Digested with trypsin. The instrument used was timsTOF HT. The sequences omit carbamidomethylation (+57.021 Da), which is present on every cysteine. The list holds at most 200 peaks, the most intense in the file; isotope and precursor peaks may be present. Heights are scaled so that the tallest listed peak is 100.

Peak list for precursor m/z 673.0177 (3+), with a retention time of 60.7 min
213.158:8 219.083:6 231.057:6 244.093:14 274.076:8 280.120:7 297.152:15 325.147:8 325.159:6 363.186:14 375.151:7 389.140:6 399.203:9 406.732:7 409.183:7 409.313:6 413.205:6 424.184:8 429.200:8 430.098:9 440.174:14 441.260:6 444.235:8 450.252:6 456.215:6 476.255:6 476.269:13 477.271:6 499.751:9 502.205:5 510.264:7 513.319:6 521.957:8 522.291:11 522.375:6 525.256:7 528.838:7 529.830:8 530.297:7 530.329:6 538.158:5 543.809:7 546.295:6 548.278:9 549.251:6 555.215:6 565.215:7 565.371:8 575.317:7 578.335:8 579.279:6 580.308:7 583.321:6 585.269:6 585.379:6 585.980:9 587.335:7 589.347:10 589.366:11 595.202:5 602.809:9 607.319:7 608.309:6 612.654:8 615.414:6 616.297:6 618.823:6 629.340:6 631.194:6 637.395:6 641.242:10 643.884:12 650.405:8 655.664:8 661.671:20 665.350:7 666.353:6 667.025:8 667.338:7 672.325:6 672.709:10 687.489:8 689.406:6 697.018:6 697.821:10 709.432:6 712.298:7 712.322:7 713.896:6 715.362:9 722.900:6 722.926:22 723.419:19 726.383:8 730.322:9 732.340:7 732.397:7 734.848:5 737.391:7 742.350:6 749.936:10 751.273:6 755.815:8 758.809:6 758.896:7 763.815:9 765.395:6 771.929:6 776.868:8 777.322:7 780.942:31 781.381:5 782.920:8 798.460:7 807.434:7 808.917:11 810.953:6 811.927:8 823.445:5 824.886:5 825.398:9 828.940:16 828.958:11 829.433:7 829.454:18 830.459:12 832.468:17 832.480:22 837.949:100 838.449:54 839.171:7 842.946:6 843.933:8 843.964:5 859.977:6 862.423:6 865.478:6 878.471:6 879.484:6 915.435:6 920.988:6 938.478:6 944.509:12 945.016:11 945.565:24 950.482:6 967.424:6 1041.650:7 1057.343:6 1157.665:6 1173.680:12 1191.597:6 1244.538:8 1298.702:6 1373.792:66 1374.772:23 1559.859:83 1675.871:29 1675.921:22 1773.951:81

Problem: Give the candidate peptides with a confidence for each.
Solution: ENVDDASLDILDKILSEK (prob. 99%)

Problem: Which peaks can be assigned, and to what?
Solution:
ion	m/z
y15^2	837.949
y14	1559.859
y16	1773.951
y12	1373.792
y15^2+i	838.449
y8	945.565
y13^2	722.926
y7	832.480
y15-18^2	828.940
b2	244.093
y3	363.186
b4-18	440.174
y4	476.269
y11^2	643.884
y17^2	944.509
y10	1173.680
y17^2+i	945.016
y5	589.347
b3-18	325.147
p-18^3	667.025
y10-18^2	578.335
y9^2	529.830
y10^2	587.335
p-17^3	667.338
y4+i	477.271
b5-18	555.215
y14-17^2	771.929
y9^2+i	530.329
y16-18^2	878.471

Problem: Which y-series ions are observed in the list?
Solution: y3, y4, y5, y7, y8, y9, y10, y11, y12, y13, y14, y15, y16 and y17.